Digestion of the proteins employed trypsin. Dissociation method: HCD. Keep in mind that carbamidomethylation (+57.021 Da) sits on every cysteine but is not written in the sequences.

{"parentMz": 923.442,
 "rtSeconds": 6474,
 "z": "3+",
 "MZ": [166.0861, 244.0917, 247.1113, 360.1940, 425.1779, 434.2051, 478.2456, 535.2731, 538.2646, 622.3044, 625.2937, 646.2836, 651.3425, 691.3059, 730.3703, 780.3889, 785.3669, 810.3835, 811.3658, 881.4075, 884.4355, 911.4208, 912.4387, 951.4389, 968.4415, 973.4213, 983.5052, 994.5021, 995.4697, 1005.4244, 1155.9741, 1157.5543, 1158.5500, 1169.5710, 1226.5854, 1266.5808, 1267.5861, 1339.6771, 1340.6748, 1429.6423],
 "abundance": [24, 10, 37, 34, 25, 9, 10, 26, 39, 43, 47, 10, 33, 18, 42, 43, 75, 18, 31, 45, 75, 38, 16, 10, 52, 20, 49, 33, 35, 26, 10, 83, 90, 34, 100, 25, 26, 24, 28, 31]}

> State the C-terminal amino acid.
K (lysine).

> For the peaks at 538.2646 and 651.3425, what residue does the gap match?
The match is leucine or isoleucine (L/I): gap 113.0779, residue mass 113.0841.

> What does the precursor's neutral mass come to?
First m/z − 1.00728, then × 3: 2767.304 Da.

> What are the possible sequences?
1. ASEHIIEMGPGSGYLGGEVVYSGTTEK (secure)

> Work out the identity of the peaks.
{"int GGE": 244.09, "b4": 425.18, "y8-17^2": 434.21, "y4": 478.25, "y5": 535.27, "b5": 538.26, "y6": 622.30, "b6": 651.34, "b7": 780.39, "y7": 785.37, "y8": 884.44, "b8": 911.42, "b9": 968.44, "y9": 983.51, "y11": 1169.57, "y12": 1226.59, "b13": 1266.58, "b13+i": 1267.59, "y13": 1339.68, "y13+i": 1340.67, "b14": 1429.64}

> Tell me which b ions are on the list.
b4, b5, b6, b7, b8, b9, b13 and b14.